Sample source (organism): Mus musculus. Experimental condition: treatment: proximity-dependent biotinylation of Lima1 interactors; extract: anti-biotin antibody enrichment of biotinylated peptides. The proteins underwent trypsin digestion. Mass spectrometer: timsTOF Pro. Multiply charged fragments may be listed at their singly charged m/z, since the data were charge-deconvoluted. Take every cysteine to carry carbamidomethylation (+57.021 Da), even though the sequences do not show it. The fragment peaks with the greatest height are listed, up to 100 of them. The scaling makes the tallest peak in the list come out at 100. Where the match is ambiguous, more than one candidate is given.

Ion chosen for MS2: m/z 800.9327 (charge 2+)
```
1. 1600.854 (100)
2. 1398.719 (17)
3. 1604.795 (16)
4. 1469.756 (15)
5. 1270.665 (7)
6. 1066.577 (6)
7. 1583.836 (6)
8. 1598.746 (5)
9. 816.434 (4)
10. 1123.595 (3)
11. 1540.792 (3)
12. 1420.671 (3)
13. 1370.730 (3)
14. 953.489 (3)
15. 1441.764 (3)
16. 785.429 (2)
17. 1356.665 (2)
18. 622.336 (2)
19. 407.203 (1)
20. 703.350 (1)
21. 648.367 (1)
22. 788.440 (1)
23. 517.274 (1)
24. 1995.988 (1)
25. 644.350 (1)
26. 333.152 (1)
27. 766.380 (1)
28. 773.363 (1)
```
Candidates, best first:
- YSRPAQLHIGFQAL - 99%
Molecular formula: C74H113N21O19 | Calculated monoisotopic mass: 1599.8522 Da | Mass error: -0.8 ppm | Bonds covered: 9 of 13 | Source protein: Ubiquitin-like modifier-activating enzyme 1 (Uba1, Q02053) | Location: 323-336
Peak assignments: 1600.85 -> precursor, 1398.72 -> b(12), 1469.76 -> b(13), 1270.67 -> b(11), 1066.58 -> b(9), 816.43 -> b(7), 1123.60 -> b(10), 1370.73 -> a(12), 953.49 -> b(8), 1441.76 -> a(13), 785.43 -> y(7), 407.20 -> b(3), 703.35 -> b(6), 648.37 -> y(6), 788.44 -> a(7), 333.15 -> int. GFQ